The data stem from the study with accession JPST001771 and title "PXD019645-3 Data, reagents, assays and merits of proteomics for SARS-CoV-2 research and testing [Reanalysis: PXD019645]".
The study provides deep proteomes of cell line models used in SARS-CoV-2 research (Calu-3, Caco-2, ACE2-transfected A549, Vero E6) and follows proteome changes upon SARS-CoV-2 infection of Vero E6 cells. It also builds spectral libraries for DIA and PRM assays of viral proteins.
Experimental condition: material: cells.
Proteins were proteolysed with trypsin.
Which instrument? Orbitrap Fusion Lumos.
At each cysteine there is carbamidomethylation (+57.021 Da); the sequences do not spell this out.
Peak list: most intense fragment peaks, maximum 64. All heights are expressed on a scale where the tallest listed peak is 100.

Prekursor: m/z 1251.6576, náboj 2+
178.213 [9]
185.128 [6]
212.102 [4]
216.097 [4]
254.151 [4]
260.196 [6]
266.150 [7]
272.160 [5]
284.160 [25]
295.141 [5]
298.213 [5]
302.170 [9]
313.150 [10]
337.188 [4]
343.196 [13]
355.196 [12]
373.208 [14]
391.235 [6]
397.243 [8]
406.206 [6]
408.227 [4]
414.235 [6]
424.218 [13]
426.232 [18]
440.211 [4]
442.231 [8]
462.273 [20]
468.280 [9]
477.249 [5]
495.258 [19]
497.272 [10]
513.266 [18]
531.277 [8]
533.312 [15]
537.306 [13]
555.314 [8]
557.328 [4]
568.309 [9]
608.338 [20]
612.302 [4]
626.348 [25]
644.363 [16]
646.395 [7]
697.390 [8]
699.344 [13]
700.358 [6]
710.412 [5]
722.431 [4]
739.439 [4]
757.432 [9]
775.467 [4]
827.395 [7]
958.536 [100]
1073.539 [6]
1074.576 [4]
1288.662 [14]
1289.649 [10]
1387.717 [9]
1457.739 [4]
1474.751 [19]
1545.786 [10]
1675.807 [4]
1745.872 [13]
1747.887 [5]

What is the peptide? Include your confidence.
1. ISTIASAIAEASVNTDPSQLAAMIK (0.99)

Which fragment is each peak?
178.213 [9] ?
185.128 [6] internal-IA
212.102 [4] ?
216.097 [4] internal-NT
254.151 [4] internal-IAS-H2O
260.196 [6] y2
266.150 [7] ?
272.160 [5] internal-IAS
284.160 [25] b3-H2O
295.141 [5] internal-PSQ-H2O
298.213 [5] ?
302.170 [9] b3
313.150 [10] internal-PSQ
337.188 [4] ?
343.196 [13] internal-IASA
355.196 [12] ?
373.208 [14] internal-STIA
391.235 [6] y3
397.243 [8] b4-H2O
406.206 [6] ?
408.227 [4] ?
414.235 [6] ?
424.218 [13] ?
426.232 [18] internal-PSQL
440.211 [4] ?
442.231 [8] ?
462.273 [20] y4
468.280 [9] b5-H2O
477.249 [5] ?
495.258 [19] ?
497.272 [10] internal-PSQLA
513.266 [18] ?
531.277 [8] ?
533.312 [15] y5
537.306 [13] ?
555.314 [8] b6-H2O
557.328 [4] ?
568.309 [9] internal-PSQLAA
608.338 [20] ?
612.302 [4] ?
626.348 [25] b7-H2O
644.363 [16] b7
646.395 [7] y6
697.390 [8] ?
699.344 [13] ?
700.358 [6] ?
710.412 [5] ?
722.431 [4] ?
739.439 [4] b8-H2O
757.432 [9] ?
775.467 [4] ?
827.395 [7] ?
958.536 [100] y9
1073.539 [6] ?
1074.576 [4] ?
1288.662 [14] y12
1289.649 [10] ?
1387.717 [9] y13
1457.739 [4] y14-NH3
1474.751 [19] y14
1545.786 [10] y15
1675.807 [4] ?
1745.872 [13] y17
1747.887 [5] ?

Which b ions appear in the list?
b3 and b7.